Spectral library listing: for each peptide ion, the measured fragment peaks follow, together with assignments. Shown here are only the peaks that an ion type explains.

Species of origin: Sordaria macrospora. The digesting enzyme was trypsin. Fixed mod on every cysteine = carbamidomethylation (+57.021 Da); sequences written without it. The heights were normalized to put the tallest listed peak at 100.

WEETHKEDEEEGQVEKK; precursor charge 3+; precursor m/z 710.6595
159.091 100.0 [Imm-W]
275.208 44.8 [y2]
288.135 24.4 [a2]
316.129 38.1 [b2]
386.240 7.5 [y3-H2O]
404.251 15.0 [y3]
414.198 4.4 [internal EGQV]
503.321 16.2 [y4]
529.264 5.0 [y9-H2O++]
688.396 55.5 [y6]
704.980 15.8 [parent-NH3+++]
712.774 5.0 [b11-H2O++]
784.358 5.0 [y13-NH3++]
792.872 6.9 [y13++]
793.374 20.1 [b6-H2O]
799.439 5.5 [y7-H2O]
811.385 4.1 [b6]
817.437 35.3 [y7]
843.398 6.5 [y14++]
899.417 35.6 [y15-NH3++]
907.916 22.0 [y15++]
946.472 9.8 [y8]
963.940 31.9 [y16-NH3++]
972.439 9.0 [y16++]
1038.414 29.4 [b8-NH3]
1075.523 11.4 [y9]
1190.538 7.2 [y10]
1925.874 12.9 [y16-H2O]
Match confidence: 99%

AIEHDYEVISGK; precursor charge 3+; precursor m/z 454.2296
102.055 17.7 [Imm-E]
110.072 16.9 [Imm-H]
129.102 35.7 [y1-H2O]
130.086 12.3 [y1-NH3]
136.076 12.0 [Imm-Y]
147.113 27.1 [y1]
157.133 72.0 [a2]
185.165 7.5 [internal VI-CO]
186.124 8.5 [y2-H2O]
201.124 5.7 [internal IS]
204.134 38.4 [y2]
213.160 3.5 [internal VI]
249.098 18.2 [internal EH-H2O]
253.093 10.6 [internal HD]
267.109 20.0 [internal EH]
273.156 4.8 [y3-H2O]
291.166 100.0 [y3]
364.125 15.7 [internal EHD-H2O]
382.135 15.0 [internal EHD]
386.239 4.9 [y4-H2O]
404.250 57.5 [y4]
408.140 5.0 [internal DYE]
451.229 6.1 [b4]
503.319 35.2 [y5]
507.209 5.5 [internal DYEV]
524.259 16.9 [y9++]
545.197 9.2 [internal EHDY]
566.256 22.2 [b5]
579.774 13.8 [y10-H2O++]
632.362 10.7 [y6]
701.324 10.3 [a6]
729.319 25.6 [b6]
795.422 9.0 [y7]
830.364 3.9 [a7]
858.366 53.4 [b7]
910.453 24.1 [y8]
Match confidence: 99%

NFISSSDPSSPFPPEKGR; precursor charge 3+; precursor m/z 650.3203
175.119 7.5 [y1]
201.123 22.0 [internal IS]
234.124 100.0 [a2]
262.119 37.4 [b2]
342.196 13.5 [y6++]
357.186 7.7 [b3-H2O]
375.202 31.1 [b3]
507.771 10.6 [y9++]
586.333 20.7 [y5]
599.816 87.1 [y11++]
683.383 86.4 [y6]
744.358 18.5 [y14++]
787.875 58.4 [y15++]
830.444 11.1 [y7]
844.415 33.7 [y16++]
927.506 91.4 [y8]
1014.531 20.0 [y9]
1101.572 20.3 [y10]
1198.617 44.0 [y11]
Match confidence: 99%

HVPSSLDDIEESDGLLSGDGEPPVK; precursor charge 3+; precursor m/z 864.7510
201.123 3.9 [internal SL]
209.139 12.1 [a2]
215.139 2.1 [internal IE-CO]
237.134 16.4 [b2]
241.082 2.3 [internal EE-H2O]
243.134 1.9 [internal IE]
246.181 1.5 [y2]
259.093 4.5 [internal EE]
294.181 6.7 [internal PPV]
343.234 7.7 [y3]
373.173 1.8 [internal SDGL]
389.130 1.7 [internal ESDG]
421.218 1.6 [b4]
422.276 5.3 [y4-H2O]
440.287 100.0 [y4]
500.236 3.3 [internal PSSLD]
603.325 1.5 [b6-H2O]
615.263 7.2 [internal PSSLDD]
621.333 4.0 [b6]
626.351 12.4 [y6]
736.361 6.8 [b7]
741.372 7.3 [y7]
798.399 38.4 [y8]
833.372 1.7 [b8-H2O]
851.389 24.4 [b8]
885.428 67.2 [y9]
946.459 2.3 [b9-H2O]
964.473 33.5 [b9]
980.500 1.7 [y10-H2O]
998.515 42.9 [y10]
1093.516 30.2 [b10]
1111.593 3.9 [y11]
1168.620 9.2 [y12]
1204.536 1.6 [b11-H2O]
1222.562 19.1 [b11]
1309.589 4.7 [b12]
1481.640 34.6 [b14]
1594.716 14.1 [b15]
Match confidence: 99%

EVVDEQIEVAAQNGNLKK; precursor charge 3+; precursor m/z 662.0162
147.113 9.7 [y1]
201.123 100.0 [a2]
211.107 14.3 [b2-H2O]
215.103 23.0 [internal VD]
215.139 3.0 [internal IE-CO]
217.082 6.4 [internal DE-CO]
228.135 6.3 [internal NL]
229.117 24.8 [b2]
240.098 4.6 [internal EQ-H2O]
243.134 7.0 [internal IE]
245.076 22.3 [internal DE]
258.109 12.0 [internal EQ]
275.207 9.0 [y2]
310.177 9.2 [b3-H2O]
344.144 4.9 [internal VDE]
353.181 10.5 [internal EQI-H2O]
371.192 8.0 [internal EQI]
373.134 33.7 [internal DEQ]
472.204 10.8 [internal VDEQ]
486.216 14.6 [internal DEQI]
500.231 3.0 [internal EQIE]
559.356 11.8 [y5]
673.404 14.0 [y6]
762.908 6.3 [y14-NH3++]
771.414 3.9 [y14++]
784.429 7.6 [y7-NH3]
801.456 20.1 [y7]
828.930 7.1 [y15++]
855.465 4.1 [y8-NH3]
872.492 50.6 [y8]
926.504 10.8 [y9-NH3]
943.534 85.7 [y9]
1025.569 3.2 [y10-NH3]
1042.600 62.0 [y10]
1154.626 5.6 [y11-NH3]
1171.639 58.2 [y11]
1284.714 31.2 [y12]
1395.762 18.6 [y13-NH3]
1639.840 7.2 [y15-NH3]
Match confidence: 99%